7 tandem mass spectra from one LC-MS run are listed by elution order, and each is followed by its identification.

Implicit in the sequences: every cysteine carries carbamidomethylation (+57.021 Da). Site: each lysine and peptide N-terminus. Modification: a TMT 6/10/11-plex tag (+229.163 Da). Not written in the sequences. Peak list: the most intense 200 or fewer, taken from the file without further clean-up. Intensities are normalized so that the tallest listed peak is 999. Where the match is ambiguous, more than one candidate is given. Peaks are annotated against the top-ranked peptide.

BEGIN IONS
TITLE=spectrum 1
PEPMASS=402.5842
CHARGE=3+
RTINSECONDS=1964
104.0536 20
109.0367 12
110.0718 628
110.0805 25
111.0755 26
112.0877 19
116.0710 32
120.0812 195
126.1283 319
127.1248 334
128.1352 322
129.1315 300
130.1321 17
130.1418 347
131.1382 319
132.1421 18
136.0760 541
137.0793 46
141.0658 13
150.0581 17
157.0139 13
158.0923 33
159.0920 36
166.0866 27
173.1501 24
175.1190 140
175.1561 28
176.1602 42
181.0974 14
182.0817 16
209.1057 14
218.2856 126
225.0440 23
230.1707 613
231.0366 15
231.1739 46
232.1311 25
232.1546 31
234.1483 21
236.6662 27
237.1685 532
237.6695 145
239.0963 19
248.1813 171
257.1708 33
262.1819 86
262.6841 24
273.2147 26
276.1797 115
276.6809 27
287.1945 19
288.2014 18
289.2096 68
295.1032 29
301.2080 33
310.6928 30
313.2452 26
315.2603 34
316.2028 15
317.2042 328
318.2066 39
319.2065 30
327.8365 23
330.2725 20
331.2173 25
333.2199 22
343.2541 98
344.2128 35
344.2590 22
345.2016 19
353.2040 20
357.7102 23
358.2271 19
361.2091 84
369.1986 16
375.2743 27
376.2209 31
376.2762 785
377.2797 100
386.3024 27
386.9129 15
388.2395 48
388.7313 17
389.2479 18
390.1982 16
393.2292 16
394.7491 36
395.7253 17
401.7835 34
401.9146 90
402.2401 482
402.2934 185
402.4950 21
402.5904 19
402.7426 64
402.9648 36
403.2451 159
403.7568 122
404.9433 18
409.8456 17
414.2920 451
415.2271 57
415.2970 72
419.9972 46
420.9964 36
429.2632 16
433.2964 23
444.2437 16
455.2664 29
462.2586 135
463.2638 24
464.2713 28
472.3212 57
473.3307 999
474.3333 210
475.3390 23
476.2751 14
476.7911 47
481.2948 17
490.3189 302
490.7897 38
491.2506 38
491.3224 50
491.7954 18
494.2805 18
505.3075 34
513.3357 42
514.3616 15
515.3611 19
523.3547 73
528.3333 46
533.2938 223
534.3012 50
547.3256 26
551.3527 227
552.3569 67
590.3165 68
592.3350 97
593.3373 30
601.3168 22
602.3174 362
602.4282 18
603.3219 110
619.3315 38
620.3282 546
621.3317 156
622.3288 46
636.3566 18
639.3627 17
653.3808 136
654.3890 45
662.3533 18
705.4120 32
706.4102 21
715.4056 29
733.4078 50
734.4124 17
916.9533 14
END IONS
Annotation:
ion	m/z
y1	376.2762
y2	473.3307
y2^2	237.1685
b1	361.2091
b2	462.2586
b3	533.2938
b4	620.3282
b5	733.4078
b2-H2O	444.2437
b4-H2O	602.3174
b5-H2O	715.4056
a1	333.2199
a3	505.3075
a4	592.3350
imm M	104.0536
cleaved tag	230.1707
reporter	126.1283
reporter	127.1248
reporter	128.1352
reporter	129.1315
reporter	130.1321
reporter	130.1418
reporter	131.1382
reporter+i	132.1421
cleaved tag+i	231.1739
y2^2+i	237.6695
y1+i	377.2797
b2+i	463.2638
y2+i	474.3333
y2+2i	475.3390
b3+i	534.3012
a4+i	593.3373
b4-H2O+i	603.3219
b4+i	621.3317
b5+i	734.4124
Ranking:
- MTASLPK [fairly high, 95%]
Monoisotopic mass: 1204.7255 Da
Organism: Rattus norvegicus

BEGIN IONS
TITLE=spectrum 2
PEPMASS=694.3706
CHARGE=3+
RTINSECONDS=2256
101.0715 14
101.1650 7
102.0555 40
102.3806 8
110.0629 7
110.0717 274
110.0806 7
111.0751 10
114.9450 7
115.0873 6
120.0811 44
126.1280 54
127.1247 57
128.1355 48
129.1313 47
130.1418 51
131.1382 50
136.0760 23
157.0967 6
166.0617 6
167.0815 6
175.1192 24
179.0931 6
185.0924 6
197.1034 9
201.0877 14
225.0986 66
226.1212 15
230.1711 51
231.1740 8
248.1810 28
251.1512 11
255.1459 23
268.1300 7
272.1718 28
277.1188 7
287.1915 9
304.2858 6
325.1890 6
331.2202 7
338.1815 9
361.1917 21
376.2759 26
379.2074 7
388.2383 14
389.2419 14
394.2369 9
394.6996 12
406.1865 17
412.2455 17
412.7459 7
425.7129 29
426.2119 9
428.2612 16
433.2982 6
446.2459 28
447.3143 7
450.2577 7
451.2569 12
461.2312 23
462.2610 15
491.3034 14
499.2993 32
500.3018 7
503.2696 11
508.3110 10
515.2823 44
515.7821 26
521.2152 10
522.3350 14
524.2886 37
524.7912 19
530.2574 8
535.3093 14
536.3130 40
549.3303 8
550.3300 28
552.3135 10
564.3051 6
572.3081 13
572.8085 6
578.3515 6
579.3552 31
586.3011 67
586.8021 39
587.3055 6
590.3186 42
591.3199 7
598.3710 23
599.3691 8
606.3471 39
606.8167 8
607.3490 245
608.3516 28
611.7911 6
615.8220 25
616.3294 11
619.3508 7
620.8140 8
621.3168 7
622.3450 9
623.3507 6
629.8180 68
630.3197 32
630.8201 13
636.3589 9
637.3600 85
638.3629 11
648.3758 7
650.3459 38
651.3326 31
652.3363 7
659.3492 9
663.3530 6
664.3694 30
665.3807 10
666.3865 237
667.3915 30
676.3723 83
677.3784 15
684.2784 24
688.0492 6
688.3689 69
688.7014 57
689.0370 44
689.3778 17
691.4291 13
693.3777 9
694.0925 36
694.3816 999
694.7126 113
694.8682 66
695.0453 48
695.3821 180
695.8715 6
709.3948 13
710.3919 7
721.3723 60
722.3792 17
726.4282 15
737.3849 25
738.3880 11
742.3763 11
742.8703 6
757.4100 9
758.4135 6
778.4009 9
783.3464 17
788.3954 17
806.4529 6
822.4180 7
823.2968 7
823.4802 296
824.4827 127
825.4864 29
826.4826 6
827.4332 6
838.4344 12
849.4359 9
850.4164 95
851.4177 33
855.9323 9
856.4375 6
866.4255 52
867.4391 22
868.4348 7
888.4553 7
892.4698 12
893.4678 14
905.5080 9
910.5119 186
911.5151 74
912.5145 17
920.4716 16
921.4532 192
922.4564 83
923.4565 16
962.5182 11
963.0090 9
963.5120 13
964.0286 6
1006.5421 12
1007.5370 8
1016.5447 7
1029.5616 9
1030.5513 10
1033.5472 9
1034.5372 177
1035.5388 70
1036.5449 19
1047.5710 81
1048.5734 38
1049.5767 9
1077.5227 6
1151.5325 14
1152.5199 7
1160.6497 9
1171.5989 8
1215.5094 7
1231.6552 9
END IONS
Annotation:
ion	m/z
y1	175.1192
y2	272.1718
y4	428.2612
y5	499.2993
y6	598.3710
y7	726.4282
y8	823.4802
y8^2	412.2455
y9	910.5119
y10	1047.5710
y10^2	524.2886
y11	1160.6497
b1	331.2202
b2	446.2459
b3	503.2696
b5	721.3723
b6	850.4164
b7	921.4532
b8	1034.5372
b9	1171.5989
b9^2	586.3011
b10^2	629.8180
b12^2	742.3763
b14^2	827.4332
b15^2	855.9323
y2-NH3	255.1459
y7-NH3	709.3948
y8-NH3	806.4529
y10-H2O	1029.5616
y10-NH3	1030.5513
y10-H2O^2	515.2823
y12-H2O^2	607.3490
b10-H2O^2	620.8140
a5	693.3777
a6	822.4180
a8	1006.5421
prec-H2O^3	688.3689
int GV	157.0967
int SP-H2O	167.0815
int SP	185.0924
int HS-CO	197.1034
int AE	201.0877
int HS	225.0986
int PQ	226.1212
int IH	251.1512
int PQV	325.1890
int IHS	338.1815
int PQVAGV	552.3135
imm Q	101.0715
imm E	102.0555
imm H	110.0717
imm F	120.0811
cleaved tag	230.1711
reporter	126.1280
reporter	127.1247
reporter	128.1355
reporter	129.1313
reporter	130.1418
reporter	131.1382
imm H+i	111.0751
cleaved tag+i	231.1740
y8^2+i	412.7459
y5+i	500.3018
y10-H2O^2+i	515.7821
y10^2+i	524.7912
b9^2+i	586.8021
b9^2+2i	587.3055
y6+i	599.3691
b10-H2O^2+i	621.3168
b10^2+i	630.3197
b10^2+2i	630.8201
prec-H2O^3+i	688.7014
prec-H2O^3+2i	689.0370
prec-H2O^3+3i	689.3778
y7-NH3+i	710.3919
b5+i	722.3792
y8+i	824.4827
y8+2i	825.4864
y8+3i	826.4826
b6+i	851.4177
b15^2+i	856.4375
y9+i	911.5151
y9+2i	912.5145
b7+i	922.4564
b7+2i	923.4565
a8+i	1007.5370
b8+i	1035.5388
b8+2i	1036.5449
y10+i	1048.5734
y10+2i	1049.5767
Ranking:
- TDGFAEAIHSPQVAGVPR [high, 99%]
Monoisotopic mass: 2080.0904 Da
Organism: Rattus norvegicus

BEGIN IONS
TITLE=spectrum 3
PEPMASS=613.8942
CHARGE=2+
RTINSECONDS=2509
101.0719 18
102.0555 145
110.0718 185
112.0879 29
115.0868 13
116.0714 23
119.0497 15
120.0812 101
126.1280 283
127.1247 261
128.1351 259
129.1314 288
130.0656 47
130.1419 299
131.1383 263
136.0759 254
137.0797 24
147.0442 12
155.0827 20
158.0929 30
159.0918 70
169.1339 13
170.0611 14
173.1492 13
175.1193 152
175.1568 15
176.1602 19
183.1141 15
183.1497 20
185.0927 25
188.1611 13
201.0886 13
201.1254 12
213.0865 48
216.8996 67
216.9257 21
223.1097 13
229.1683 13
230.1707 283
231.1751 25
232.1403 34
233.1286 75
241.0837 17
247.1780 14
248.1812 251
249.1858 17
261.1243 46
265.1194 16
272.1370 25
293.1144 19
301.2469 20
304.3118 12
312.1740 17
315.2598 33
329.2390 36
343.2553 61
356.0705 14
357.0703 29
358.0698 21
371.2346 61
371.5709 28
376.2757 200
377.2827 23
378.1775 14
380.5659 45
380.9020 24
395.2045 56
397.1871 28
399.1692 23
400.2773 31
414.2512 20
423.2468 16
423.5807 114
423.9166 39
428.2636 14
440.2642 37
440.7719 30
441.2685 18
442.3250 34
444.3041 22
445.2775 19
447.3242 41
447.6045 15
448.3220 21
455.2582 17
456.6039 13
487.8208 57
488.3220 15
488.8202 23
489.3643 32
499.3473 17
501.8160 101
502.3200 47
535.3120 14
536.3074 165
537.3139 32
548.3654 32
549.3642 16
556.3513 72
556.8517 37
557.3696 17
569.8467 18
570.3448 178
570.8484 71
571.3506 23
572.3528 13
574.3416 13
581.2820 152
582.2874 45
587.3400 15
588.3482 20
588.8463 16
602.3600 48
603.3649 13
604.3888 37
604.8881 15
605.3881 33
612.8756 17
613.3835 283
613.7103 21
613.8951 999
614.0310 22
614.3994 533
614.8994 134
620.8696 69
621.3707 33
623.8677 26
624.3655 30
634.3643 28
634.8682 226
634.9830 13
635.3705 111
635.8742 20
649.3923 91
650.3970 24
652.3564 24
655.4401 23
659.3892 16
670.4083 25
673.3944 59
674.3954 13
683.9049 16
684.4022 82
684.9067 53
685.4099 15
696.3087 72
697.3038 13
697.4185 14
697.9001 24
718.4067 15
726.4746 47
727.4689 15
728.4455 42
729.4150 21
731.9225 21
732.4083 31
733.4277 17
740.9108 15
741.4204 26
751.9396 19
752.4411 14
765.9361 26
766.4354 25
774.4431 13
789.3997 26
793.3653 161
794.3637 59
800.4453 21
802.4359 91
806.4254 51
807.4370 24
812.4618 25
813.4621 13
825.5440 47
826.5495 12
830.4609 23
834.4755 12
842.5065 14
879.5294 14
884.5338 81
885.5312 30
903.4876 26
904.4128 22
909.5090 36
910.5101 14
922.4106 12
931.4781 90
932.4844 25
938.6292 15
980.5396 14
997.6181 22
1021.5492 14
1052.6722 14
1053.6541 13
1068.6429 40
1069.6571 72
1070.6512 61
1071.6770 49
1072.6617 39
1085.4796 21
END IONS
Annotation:
ion	m/z
y1	175.1193
y7	728.4455
y9	884.5338
b1	343.2553
b2	400.2773
b3	499.3473
b5	655.4401
b6	726.4746
b7	825.5440
b8	938.6292
b9	1052.6722
y1-NH3	158.0929
y2-NH3	272.1370
a1	315.2598
prec^2	613.8951
imm R-NH3	112.0879
cleaved tag	230.1707
reporter	126.1280
reporter	127.1247
reporter	128.1351
reporter	129.1314
reporter	130.1419
reporter	131.1383
cleaved tag+i	231.1751
prec^2+i	614.3994
prec^2+2i	614.8994
b7+i	826.5495
y9+i	885.5312
Ranking:
- IGVGVAVLNR [fairly high, 90%]
Monoisotopic mass: 1225.7709 Da
Organism: Rattus norvegicus
Likely interfering peptide: FTSSPGLSTEDLK/3 at m/z 614.01, with y1 376.2757, y2 489.3643, y3 604.3888, b4 652.3564, y4 733.4277, b6 806.4254, y5 834.4755

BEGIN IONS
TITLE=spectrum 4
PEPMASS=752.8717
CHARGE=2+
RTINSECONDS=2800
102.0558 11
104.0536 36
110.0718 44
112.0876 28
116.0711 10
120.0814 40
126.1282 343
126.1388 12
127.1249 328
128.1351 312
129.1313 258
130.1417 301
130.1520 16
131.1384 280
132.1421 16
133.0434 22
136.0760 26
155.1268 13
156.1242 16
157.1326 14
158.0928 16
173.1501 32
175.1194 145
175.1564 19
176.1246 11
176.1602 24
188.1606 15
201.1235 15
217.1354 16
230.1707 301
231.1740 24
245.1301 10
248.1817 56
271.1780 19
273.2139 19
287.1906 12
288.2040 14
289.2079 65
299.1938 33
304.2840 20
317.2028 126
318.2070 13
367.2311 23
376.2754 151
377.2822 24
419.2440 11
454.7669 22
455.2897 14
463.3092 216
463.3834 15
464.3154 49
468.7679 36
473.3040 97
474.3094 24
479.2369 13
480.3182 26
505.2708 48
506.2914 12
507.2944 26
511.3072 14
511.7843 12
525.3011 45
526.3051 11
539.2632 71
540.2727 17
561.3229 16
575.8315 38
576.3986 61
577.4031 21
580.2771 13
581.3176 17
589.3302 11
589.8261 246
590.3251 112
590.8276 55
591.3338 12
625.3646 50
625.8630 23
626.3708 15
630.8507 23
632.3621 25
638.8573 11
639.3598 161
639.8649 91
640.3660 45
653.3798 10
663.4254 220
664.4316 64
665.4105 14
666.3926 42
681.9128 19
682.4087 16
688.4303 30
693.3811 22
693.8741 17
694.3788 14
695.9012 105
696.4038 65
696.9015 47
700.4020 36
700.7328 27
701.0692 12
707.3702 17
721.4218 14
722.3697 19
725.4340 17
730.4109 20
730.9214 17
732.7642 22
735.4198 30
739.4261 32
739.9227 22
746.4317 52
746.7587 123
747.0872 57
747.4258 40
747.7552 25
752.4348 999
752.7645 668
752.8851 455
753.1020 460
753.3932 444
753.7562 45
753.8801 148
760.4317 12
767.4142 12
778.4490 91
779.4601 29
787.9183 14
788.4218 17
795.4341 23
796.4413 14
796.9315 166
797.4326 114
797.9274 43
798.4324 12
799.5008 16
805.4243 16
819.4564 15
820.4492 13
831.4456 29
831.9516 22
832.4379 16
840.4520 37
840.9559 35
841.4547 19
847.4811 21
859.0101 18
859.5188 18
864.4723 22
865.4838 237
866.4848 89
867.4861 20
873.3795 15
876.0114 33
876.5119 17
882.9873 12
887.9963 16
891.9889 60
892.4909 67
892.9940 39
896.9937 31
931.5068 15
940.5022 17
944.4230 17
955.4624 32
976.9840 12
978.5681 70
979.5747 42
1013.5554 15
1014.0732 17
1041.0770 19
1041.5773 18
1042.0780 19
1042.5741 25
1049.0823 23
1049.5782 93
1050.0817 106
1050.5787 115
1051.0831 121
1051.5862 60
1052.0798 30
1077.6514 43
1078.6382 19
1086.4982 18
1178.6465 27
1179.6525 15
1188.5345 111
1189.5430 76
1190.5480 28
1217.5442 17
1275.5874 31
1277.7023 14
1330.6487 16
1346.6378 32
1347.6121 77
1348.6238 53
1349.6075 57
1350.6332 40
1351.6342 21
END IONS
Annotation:
ion	m/z
y1	175.1194
y2	288.2040
y3	419.2440
y6	873.3795
y7	944.4230
y9	1188.5345
b1	317.2028
b3	561.3229
b4	632.3621
b5	795.4341
b6	955.4624
b7	1086.4982
b8	1217.5442
b9	1330.6487
y1-NH3	158.0928
y2-NH3	271.1780
a1	289.2079
a8	1189.5430
imm M	104.0536
imm R-NH3	112.0876
imm F	120.0814
imm C(cam)	133.0434
imm Y	136.0760
cleaved tag	230.1707
reporter	126.1282
reporter	127.1249
reporter	128.1351
reporter	129.1313
reporter	130.1417
reporter	131.1384
reporter+i	132.1421
y1+i	176.1246
cleaved tag+i	231.1740
b1+i	318.2070
b5+i	796.4413
a8+i	1190.5480
Ranking:
- SPFAYCMMIR [fairly high, 90%]
Monoisotopic mass: 1503.7239 Da
Organism: Rattus norvegicus

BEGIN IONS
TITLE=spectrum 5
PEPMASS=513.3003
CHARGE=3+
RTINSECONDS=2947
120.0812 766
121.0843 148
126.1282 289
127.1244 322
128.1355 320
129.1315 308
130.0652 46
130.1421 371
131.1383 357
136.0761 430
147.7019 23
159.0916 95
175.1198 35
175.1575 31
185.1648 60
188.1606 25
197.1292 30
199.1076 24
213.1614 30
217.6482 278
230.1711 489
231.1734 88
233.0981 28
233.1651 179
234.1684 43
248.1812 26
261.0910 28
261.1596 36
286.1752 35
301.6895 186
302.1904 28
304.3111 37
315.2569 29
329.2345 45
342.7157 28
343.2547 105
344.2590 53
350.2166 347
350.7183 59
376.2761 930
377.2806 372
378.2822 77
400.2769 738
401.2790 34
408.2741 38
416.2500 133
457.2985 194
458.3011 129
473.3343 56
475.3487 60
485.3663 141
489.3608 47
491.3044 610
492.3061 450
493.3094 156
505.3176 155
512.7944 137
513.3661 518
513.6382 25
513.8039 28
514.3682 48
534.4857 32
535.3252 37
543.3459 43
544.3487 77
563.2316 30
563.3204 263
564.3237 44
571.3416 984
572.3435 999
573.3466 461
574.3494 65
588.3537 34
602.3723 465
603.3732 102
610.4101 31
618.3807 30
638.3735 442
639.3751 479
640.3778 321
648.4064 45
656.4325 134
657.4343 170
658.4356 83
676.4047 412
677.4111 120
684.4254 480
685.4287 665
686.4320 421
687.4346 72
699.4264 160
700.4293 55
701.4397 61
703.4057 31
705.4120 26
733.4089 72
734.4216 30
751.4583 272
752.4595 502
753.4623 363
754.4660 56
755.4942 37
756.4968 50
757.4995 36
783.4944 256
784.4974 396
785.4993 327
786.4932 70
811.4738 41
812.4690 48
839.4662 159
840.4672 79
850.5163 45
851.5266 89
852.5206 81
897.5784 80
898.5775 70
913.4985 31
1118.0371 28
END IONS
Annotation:
ion	m/z
y1	376.2761
y2	505.3176
y3	602.3723
y3^2	301.6895
y4	699.4264
y4^2	350.2166
b1	416.2500
b2	563.3204
b3	676.4047
b4	839.4662
a2	535.3252
a3	648.4064
a4	811.4738
imm F	120.0812
imm Y	136.0761
imm W	159.0916
cleaved tag	230.1711
reporter	126.1282
reporter	127.1244
reporter	128.1355
reporter	129.1315
reporter	130.1421
reporter	131.1383
imm F+i	121.0843
cleaved tag+i	231.1734
y3^2+i	302.1904
y4^2+i	350.7183
y1+i	377.2806
y1+2i	378.2822
b2+i	564.3237
y3+i	603.3732
b3+i	677.4111
y4+i	700.4293
b4+i	840.4672
Ranking:
- WFLYPPEK [high, 99%]
Monoisotopic mass: 1536.8746 Da
Organism: Rattus norvegicus
Likely interfering peptide: LNNLVLFDK/3 at m/z 511.99, with b2 457.2985, y2 491.3044, b3 571.3416, y3 638.3735, b4 684.4254, y4 751.4583, b5 783.4944

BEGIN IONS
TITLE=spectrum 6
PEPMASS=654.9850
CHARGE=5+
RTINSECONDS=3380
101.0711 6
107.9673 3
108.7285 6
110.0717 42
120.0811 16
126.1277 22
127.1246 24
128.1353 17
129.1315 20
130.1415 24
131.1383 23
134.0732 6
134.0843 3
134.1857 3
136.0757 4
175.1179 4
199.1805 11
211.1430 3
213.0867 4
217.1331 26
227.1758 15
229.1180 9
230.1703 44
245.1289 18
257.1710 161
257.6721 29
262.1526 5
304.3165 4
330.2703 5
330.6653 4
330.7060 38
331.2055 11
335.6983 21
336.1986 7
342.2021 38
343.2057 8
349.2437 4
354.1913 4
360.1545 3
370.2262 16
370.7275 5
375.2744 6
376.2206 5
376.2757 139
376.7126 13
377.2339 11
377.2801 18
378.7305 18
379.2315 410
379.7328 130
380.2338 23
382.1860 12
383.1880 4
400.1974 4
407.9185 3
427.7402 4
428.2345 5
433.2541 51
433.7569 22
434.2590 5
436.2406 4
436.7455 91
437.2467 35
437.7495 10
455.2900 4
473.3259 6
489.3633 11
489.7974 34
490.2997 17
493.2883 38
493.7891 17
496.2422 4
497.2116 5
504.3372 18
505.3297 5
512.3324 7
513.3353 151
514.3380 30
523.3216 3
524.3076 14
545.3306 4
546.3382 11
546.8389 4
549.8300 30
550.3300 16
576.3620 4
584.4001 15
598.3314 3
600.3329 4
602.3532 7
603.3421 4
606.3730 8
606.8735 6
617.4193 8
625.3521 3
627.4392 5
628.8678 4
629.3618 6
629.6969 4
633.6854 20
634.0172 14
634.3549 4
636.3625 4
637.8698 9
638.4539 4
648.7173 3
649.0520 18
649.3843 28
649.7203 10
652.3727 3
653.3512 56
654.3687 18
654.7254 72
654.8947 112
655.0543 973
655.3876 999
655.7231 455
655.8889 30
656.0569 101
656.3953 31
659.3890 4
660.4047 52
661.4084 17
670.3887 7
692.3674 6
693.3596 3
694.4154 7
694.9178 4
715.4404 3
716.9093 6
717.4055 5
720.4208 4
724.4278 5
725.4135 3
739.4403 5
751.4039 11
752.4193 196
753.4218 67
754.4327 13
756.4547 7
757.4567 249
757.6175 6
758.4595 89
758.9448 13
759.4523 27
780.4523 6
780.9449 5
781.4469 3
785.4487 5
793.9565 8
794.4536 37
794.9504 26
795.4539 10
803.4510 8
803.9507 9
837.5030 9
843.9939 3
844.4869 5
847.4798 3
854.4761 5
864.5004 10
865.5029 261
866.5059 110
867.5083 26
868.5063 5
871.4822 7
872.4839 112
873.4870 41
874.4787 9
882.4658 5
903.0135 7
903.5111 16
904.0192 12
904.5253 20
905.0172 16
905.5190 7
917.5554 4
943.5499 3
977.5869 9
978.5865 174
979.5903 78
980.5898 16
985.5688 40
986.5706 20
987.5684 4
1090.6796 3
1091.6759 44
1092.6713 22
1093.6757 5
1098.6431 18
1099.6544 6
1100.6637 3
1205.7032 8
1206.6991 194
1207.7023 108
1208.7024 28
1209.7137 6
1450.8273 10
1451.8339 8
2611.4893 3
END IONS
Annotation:
ion	m/z
y1	376.2757
y2	504.3372
y3	617.4193
y6	917.5554
b5^2	523.3216
b8^2	637.8698
b9^2	694.4154
b10^2	758.9448
b11^2	794.4536
b12^2	843.9939
b14^2	943.5499
y11-NH3^2	720.4208
b6-H2O	1098.6431
b6-H2O^2	549.8300
b8-H2O^2	628.8678
b8-NH3^2	629.3618
b11-H2O^2	785.4487
imm Q	101.0711
cleaved tag	230.1703
reporter	126.1277
reporter	127.1246
reporter	128.1353
reporter	129.1315
reporter	130.1415
reporter	131.1383
y1+i	377.2801
b6-H2O^2+i	550.3300
b9^2+i	694.9178
b11^2+i	794.9504
b11^2+2i	795.4539
b6-H2O+i	1099.6544
b6-H2O+2i	1100.6637
Ranking:
- TKEEVAGTLEAVQAIQNITQALQK [fairly high, 90%]
Monoisotopic mass: 3269.8803 Da
Likely interfering peptide: FFEVILIDPFHK/3 at m/z 655.05, with y2 513.3353, b2 524.3076, b3 653.3512, y3 660.4047, b4 752.4193, y4 757.4567, b5 865.5029, y5 872.4839, b6 978.5865, y6 985.5688, b7 1091.6759, b8 1206.6991, b10 1450.8273

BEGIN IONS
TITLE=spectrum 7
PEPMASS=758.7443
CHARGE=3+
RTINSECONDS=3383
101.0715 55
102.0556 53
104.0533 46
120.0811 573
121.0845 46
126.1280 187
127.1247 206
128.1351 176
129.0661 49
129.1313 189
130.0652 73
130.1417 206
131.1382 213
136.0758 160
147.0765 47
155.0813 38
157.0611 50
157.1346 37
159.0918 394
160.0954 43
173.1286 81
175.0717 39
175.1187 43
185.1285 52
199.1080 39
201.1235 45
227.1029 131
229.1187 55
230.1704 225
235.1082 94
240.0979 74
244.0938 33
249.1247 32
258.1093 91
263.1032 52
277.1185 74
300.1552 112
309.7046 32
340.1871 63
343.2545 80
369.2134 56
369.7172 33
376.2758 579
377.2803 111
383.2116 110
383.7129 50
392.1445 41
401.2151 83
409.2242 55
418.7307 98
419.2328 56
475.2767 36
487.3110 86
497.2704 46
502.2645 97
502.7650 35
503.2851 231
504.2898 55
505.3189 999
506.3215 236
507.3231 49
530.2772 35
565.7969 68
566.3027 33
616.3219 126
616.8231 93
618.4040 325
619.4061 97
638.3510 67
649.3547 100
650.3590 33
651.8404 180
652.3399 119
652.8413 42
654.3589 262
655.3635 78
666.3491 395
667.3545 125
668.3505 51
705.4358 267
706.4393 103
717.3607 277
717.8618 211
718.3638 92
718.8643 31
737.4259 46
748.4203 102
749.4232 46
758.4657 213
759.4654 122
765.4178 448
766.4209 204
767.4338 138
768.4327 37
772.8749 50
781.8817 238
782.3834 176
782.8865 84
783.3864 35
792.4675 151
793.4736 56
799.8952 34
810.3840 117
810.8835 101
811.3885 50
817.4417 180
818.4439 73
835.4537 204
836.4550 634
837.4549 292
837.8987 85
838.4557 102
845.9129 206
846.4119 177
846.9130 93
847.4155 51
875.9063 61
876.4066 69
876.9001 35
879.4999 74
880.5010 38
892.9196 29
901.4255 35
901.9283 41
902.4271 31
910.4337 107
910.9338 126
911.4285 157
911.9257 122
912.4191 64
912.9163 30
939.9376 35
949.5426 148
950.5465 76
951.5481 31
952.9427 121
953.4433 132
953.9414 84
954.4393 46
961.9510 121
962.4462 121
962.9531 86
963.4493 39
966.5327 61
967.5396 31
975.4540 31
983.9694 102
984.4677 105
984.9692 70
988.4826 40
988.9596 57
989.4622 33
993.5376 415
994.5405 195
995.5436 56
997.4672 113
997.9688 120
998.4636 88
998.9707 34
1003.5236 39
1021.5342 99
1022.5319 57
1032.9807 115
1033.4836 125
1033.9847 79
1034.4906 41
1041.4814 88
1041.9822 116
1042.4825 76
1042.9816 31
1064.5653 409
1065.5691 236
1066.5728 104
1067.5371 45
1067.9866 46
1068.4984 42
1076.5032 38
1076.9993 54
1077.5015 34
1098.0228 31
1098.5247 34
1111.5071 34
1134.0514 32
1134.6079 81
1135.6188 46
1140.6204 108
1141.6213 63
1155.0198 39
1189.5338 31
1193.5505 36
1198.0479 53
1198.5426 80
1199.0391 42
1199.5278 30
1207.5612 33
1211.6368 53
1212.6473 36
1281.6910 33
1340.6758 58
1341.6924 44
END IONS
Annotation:
ion	m/z
y1	175.1187
y3	401.2151
y6	654.3589
y7	767.4338
y9	993.5376
y9^2	497.2704
y10	1140.6204
b4	649.3547
b5	748.4203
b6	835.4537
b7	1021.5342
b8	1134.6079
b9	1281.6910
y3-H2O	383.2116
b6-H2O	817.4417
b7-H2O	1003.5236
int PEL	340.1871
imm E	102.0556
imm F	120.0811
imm W	159.0918
cleaved tag	230.1704
reporter	126.1280
reporter	127.1247
reporter	128.1351
reporter	129.1313
reporter	130.1417
reporter	131.1382
imm F+i	121.0845
imm W+i	160.0954
b4+i	650.3590
y6+i	655.3635
b5+i	749.4232
y7+i	768.4327
b6-H2O+i	818.4439
y9+i	994.5405
y9+2i	995.5436
b7+i	1022.5319
b8+i	1135.6188
y10+i	1141.6213
Ranking:
- FSANVSWLFPELPGVPER [high, 99%]
Monoisotopic mass: 2273.2047 Da
Organism: Rattus norvegicus

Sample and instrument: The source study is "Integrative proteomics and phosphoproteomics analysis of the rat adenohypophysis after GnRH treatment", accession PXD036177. Organism of origin: Rattus norvegicus. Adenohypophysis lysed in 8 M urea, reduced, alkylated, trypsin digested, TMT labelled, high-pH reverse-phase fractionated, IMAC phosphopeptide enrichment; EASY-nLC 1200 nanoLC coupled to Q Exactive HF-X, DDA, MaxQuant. Sample conditions: material: adenohypophysis; multiplexed conditions: negative control and GnRH (gonadorelin) treated. The proteins were cleaved with trypsin. The peptide ions were fragmented by HCD.